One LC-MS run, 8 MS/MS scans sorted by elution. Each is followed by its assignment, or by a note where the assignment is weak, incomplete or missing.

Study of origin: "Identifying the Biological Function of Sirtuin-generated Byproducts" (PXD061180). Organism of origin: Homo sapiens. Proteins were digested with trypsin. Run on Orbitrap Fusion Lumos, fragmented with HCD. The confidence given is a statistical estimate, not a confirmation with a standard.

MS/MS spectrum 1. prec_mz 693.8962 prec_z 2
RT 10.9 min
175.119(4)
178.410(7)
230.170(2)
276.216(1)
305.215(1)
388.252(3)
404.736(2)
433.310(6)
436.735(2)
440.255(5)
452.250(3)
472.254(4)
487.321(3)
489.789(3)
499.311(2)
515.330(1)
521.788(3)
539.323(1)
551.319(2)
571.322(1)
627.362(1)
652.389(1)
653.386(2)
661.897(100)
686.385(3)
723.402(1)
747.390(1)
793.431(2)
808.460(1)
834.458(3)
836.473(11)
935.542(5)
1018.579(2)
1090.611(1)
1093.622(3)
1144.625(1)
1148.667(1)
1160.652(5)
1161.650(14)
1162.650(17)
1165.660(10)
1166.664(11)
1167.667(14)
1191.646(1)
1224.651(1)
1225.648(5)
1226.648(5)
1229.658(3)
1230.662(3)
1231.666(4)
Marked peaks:
y1 175.119
y5 515.330
y6 652.389
y8 836.473
y9 935.542
b1 452.250
b2 551.319
b5²⁺ 436.735
b6²⁺ 472.254
b7²⁺ 521.788
b8²⁺ 571.322
b2-CH4SO 487.321
b5-CH4SO 808.460
precursor-CH4SO²⁺ 661.897
whole tag 305.215
Leading candidate: [+304.2071]-M[+15.9949]VPSHAVVAR
Probability: 90%
Elemental formula: C54[13C]7H104N16[15N]2O16S
Monoisotopic mass: 1385.7774 Da
Cleavages seen: 8 of 9
Source protein: Serotransferrin (TF, Q29443)
Position in protein: 268-277
Observed mass: 1385.778 Da
Order taken from the database: P3-S4

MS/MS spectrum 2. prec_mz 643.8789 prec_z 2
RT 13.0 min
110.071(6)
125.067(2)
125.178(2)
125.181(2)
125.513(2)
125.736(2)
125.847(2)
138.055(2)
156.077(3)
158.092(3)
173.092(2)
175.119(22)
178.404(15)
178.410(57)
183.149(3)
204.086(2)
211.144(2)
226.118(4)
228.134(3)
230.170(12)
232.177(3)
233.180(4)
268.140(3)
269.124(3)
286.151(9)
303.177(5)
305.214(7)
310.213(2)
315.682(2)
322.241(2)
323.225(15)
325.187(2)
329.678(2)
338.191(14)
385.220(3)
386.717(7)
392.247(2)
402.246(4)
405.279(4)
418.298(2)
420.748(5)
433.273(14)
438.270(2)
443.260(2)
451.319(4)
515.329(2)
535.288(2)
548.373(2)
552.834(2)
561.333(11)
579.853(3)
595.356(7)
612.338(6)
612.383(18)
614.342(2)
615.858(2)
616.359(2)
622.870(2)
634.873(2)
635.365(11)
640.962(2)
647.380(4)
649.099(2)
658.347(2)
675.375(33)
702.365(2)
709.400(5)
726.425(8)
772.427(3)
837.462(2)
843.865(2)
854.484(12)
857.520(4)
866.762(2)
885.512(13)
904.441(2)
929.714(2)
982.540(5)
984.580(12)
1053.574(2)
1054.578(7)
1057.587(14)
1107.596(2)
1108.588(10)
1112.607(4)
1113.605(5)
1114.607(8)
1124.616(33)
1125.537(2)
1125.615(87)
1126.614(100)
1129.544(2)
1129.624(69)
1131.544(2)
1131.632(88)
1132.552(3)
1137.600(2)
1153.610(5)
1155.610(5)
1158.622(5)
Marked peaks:
y1 175.119
y2 303.177
y3 402.246
y4 515.329
y5 612.383
y6 726.425
y7 854.484
b1 433.273
b2 561.333
b3 675.375
b4 772.427
b5 885.512
b6 984.580
y1-NH3 158.092
y2-NH3 286.151
y3-NH3 385.220
y5-NH3 595.356
y6-NH3 709.400
y7-NH3 837.462
b3-NH3 658.347
a1 405.279
a3 647.380
a5 857.520
precursor-H2O²⁺ 634.873
precursor-NH3²⁺ 635.365
int. PLV 310.213
int. NPL 325.187
int. PLVQ 438.270
whole tag 305.214
Leading candidate: [+304.2071]-QQNPLVQR
Probability: 99%
Elemental formula: C49[13C]7H96N16[15N]2O16
Monoisotopic mass: 1285.7427 Da
Cleavages seen: 7 of 7
Source protein: Calcineurin subunit B type 1 (PPP3R1, P63098)
Position in protein: 50-57
Observed mass: 1285.743 Da
Order taken from the database: none

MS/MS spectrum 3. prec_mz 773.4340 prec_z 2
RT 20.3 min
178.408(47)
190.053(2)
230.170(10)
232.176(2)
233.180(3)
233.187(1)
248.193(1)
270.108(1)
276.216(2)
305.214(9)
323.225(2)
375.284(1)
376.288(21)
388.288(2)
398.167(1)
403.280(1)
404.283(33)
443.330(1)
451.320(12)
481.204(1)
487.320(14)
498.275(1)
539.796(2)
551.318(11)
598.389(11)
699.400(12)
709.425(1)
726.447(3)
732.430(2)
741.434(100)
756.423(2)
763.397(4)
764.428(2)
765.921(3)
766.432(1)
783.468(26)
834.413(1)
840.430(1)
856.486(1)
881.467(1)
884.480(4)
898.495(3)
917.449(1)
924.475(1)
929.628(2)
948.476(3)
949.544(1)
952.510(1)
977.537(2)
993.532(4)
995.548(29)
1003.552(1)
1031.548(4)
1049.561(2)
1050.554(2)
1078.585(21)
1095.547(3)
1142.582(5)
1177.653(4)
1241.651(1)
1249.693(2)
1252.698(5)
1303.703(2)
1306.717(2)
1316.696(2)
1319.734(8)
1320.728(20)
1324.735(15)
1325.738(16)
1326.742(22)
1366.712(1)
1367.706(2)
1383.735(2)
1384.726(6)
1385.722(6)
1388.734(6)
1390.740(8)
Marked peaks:
y1 451.320
y2 598.389
y3 726.447
y4 783.468
y5 898.495
y6 995.548
y6²⁺ 498.275
y7 1142.582
b1 404.283
b2 551.318
b4 763.397
b6 948.476
b7 1095.547
y3-NH3 709.425
y5-NH3 881.467
y6-H2O 977.537
y7-CH4SO 1078.585
b2-CH4SO 487.320
b4-CH4SO 699.400
b5-CH4SO 756.423
b6-CH4SO 884.480
b7-CH4SO 1031.548
a1 376.288
precursor-CH4SO²⁺ 741.434
precursor-H2O²⁺ 764.428
int. PDG 270.108
int. PDGQ 398.167
whole tag 305.214
Leading candidate: [+304.2071]-VM[+15.9949]PDGQFK[+304.2071]
Probability: 99%
Elemental formula: C57[13C]14H114N12[15N]4O19S
Monoisotopic mass: 1544.8518 Da
Cleavages seen: 7 of 7
Source protein: Peroxiredoxin-1 (PRDX1, Q06830)
Position in protein: 20-27
Observed mass: 1544.853 Da
Order taken from the database: none

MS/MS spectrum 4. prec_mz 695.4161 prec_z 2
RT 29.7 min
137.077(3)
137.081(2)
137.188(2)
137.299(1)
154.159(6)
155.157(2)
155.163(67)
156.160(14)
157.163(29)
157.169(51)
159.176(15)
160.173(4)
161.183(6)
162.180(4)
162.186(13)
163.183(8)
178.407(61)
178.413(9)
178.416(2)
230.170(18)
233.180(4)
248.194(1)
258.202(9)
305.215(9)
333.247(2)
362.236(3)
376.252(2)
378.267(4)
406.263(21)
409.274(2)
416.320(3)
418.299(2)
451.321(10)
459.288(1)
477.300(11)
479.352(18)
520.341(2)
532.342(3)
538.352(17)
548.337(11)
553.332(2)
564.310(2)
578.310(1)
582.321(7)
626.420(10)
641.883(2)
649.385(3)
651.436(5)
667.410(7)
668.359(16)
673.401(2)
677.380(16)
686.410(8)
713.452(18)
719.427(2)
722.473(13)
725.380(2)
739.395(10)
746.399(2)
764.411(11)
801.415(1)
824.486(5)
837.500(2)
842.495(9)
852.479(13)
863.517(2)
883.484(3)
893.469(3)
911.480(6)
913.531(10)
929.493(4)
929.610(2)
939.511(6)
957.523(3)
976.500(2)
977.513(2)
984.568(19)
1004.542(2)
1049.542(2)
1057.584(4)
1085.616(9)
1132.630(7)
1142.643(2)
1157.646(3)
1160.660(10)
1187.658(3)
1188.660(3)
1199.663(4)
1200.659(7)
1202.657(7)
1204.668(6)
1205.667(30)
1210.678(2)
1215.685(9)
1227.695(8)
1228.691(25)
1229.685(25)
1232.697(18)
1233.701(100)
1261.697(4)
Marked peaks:
y1 451.321
y2 538.352
y3 651.436
y4 722.473
y5 837.500
y6 984.568
b1 406.263
b2 553.332
b3 668.359
b4 739.395
b5 852.479
b6 939.511
y2-H2O 520.341
a1 378.267
a5 824.486
precursor-H2O²⁺ 686.410
whole tag 305.215
Leading candidate: [+304.2071]-TFDAISK[+304.2071]
Probability: 99%
Elemental formula: C51[13C]14H106N10[15N]4O18
Monoisotopic mass: 1388.8161 Da
Cleavages seen: 6 of 6
Source protein: Small ribosomal subunit protein uS5 (RPS2, P15880)
Position in protein: 240-246
Observed mass: 1388.818 Da
Order taken from the database: none

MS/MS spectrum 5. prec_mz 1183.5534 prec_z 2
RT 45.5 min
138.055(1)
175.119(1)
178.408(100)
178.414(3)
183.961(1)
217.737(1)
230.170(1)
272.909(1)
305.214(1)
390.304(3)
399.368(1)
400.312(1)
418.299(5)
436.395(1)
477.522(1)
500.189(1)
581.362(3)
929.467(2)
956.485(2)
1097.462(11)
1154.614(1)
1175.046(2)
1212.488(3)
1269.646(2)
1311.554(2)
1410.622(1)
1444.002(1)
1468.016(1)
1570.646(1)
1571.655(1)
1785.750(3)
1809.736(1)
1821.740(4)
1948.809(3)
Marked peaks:
y1 175.119
y9 1097.462
y10 1212.488
y11 1311.554
y12 1410.622
y13 1570.646
y16 1785.750
y17 1948.809
b1 418.299
b2 581.362
b6 956.485
b8 1154.614
b9 1269.646
a1 390.304
precursor-NH3²⁺ 1175.046
whole tag 305.214
y13 13C 1571.655
Leading candidate: [+304.2071]-LYGGTC[+57.0215]VVDNGGFVC[+57.0215]QC[+57.0215]R
Probability: 90%
Elemental formula: C93[13C]7H157N27[15N]2O31S3
Monoisotopic mass: 2365.0938 Da
Cleavages seen: 8 of 17
Source protein: Protocadherin Fat 1 (FAT1, Q14517)
Position in protein: 4062-4079
Observed mass: 2365.092 Da
Order taken from the database: G3-T5, N10-C17

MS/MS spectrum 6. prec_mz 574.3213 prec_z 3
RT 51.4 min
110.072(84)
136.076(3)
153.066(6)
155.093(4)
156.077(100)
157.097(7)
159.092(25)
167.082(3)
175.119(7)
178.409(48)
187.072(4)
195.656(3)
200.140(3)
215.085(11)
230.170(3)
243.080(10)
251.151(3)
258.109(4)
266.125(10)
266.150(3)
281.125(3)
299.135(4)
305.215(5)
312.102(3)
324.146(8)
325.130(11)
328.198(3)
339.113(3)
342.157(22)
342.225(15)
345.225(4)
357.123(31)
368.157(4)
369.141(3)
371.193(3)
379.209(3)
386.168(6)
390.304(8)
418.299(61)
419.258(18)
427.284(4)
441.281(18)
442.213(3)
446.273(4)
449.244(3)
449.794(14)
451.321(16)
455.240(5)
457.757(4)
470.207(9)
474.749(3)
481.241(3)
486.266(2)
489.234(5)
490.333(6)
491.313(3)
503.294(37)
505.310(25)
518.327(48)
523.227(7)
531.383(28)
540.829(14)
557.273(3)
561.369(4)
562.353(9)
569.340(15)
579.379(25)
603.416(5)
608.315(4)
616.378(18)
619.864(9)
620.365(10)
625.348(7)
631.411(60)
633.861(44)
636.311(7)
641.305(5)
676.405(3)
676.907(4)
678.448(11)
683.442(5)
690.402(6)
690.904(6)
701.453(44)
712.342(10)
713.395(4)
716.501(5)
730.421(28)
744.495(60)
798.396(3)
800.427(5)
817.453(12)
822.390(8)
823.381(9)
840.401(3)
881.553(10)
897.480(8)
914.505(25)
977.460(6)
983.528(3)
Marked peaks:
y1 156.077
y2 342.157
y3 455.240
y5 641.305
y6 712.342
y7 840.401
y8 977.460
y8²⁺ 489.234
b1 419.258
b2 518.327
b3 631.411
b4 744.495
b5 881.553
b5²⁺ 441.281
b6²⁺ 505.310
b7²⁺ 540.829
b8²⁺ 569.340
b9²⁺ 633.861
b10²⁺ 690.402
y2-H2O 324.146
y7-H2O 822.390
y7-NH3 823.381
b9-NH3²⁺ 625.348
a2 490.333
a3 603.416
a4 716.501
int. GE 187.072
int. LH 251.151
int. AGE 258.109
int. HQ 266.125
int. AGEI 371.193
int. LHQ 379.209
int. QAGE 386.168
immonium H 110.072
immonium W 159.092
whole tag 305.215
b10²⁺ 13C 690.904
Leading candidate: [+304.2071]-NVLLHQAGEIWH
Probability: 99%
Elemental formula: C73[13C]7H122N20[15N]2O20
Monoisotopic mass: 1719.9381 Da
Cleavages seen: 11 of 11
Source protein: EARP and GARP complex-interacting protein 1 (EIPR1, Q53HC9)
Position in protein: 58-69
Observed mass: 1719.942 Da
Order taken from the database: none

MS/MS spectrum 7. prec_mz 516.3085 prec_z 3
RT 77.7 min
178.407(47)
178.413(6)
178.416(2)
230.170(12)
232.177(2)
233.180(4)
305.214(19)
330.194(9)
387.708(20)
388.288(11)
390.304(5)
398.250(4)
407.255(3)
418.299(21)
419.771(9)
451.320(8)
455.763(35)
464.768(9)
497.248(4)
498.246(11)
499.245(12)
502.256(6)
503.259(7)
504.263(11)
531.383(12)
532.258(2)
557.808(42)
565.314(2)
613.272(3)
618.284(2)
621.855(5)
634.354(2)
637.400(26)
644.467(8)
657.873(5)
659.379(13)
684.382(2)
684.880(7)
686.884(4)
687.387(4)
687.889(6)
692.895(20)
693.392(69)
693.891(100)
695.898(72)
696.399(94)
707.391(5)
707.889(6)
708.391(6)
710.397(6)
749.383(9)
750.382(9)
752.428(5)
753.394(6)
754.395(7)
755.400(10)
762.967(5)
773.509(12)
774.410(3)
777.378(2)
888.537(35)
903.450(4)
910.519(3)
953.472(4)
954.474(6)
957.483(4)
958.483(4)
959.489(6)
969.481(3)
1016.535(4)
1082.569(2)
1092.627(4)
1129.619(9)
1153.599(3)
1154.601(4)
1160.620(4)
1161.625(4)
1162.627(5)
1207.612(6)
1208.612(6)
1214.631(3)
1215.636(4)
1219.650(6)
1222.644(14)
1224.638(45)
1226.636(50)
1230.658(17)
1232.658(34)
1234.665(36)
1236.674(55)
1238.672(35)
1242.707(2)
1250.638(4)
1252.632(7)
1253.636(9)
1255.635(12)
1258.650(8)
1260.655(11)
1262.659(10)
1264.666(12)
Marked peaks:
y1 451.320
y2 637.400
y3 774.410
y3²⁺ 387.708
y4 903.450
y5 1016.535
y6 1129.619
y6²⁺ 565.314
b1 418.299
b2 531.383
b3 644.467
b4 773.509
b5 910.519
a1 390.304
whole tag 305.214
Leading candidate: [+304.2071]-ILIEDWK[+304.2071] with a sodium ion in place of a proton (+21.982 Da) (unlocalised)
Probability: 40%
Observed mass: 1545.904 Da

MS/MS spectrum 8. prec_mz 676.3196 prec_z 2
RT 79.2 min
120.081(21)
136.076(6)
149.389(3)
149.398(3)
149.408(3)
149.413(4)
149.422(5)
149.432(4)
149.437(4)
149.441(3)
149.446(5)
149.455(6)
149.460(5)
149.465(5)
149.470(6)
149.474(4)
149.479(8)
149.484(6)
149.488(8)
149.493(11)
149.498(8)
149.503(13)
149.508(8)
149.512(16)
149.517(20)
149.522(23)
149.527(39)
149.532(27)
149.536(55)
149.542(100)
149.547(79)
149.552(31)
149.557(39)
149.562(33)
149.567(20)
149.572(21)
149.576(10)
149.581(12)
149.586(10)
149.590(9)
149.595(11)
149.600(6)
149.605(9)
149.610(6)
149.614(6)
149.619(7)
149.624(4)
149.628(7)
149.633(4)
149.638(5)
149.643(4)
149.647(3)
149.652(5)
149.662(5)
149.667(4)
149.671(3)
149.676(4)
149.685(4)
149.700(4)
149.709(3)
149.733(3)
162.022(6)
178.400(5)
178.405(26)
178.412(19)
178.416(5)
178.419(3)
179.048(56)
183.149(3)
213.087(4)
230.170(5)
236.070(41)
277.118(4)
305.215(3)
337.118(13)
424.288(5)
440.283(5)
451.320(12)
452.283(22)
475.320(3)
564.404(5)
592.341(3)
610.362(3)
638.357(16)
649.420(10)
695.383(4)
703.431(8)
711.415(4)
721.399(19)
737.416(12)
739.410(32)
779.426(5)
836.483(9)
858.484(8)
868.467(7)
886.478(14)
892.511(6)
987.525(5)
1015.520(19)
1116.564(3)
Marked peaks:
y1 179.048
y2 236.070
y3 337.118
b1 452.283
b2 638.357
b3 739.410
b4 886.478
b5 1015.520
b6 1116.564
b3-H2O 721.399
b4-H2O 868.467
a1 424.288
a2 610.362
a3 711.415
a4 858.484
a5 987.525
immonium F 120.081
whole tag 305.215
Leading candidate: [+304.2071]-FWTFETGC[+57.0215]
Probability: 99%
Elemental formula: C57[13C]7H87N11[15N]2O17S
Monoisotopic mass: 1350.6239 Da
Cleavages seen: 7 of 7
Source protein: Procollagen-lysine,2-oxoglutarate 5-dioxygenase 1 (PLOD1, Q02809)
Position in protein: 260-267
Observed mass: 1350.625 Da
Order taken from the database: none